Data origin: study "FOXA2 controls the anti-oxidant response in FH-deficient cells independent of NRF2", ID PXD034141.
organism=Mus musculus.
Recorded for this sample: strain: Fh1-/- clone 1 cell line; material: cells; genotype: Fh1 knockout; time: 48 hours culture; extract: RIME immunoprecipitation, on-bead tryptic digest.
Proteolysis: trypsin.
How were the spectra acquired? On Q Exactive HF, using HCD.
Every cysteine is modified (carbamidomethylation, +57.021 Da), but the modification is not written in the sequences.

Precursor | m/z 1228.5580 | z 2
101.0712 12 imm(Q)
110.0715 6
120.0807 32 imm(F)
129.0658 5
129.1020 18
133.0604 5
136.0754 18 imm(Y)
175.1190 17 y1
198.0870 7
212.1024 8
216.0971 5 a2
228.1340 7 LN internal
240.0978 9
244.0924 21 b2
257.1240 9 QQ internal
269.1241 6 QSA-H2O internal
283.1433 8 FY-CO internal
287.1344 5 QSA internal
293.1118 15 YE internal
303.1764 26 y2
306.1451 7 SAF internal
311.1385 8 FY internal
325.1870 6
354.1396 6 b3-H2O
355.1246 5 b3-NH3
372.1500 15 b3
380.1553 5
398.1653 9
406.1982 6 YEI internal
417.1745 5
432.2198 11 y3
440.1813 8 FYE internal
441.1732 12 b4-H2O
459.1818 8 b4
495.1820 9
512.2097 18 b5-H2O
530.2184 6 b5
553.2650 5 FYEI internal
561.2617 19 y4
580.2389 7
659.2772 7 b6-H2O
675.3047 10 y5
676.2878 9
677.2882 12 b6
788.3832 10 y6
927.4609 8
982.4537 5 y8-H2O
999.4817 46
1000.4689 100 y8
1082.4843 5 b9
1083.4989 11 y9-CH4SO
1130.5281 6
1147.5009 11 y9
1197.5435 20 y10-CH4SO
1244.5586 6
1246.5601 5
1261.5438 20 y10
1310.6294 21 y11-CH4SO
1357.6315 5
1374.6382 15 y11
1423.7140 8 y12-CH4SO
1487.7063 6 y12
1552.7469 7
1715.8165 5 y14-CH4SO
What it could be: {"DQQSAFYEILNM[+15.9949]PN[+0.9840]LNEEQR": "moderate", "DQQSAFYEILNM[+15.9949]PNLN[+0.9840]EEQR": "very low"}
The site of the modification is ambiguous.
Species: Staphylococcus aureus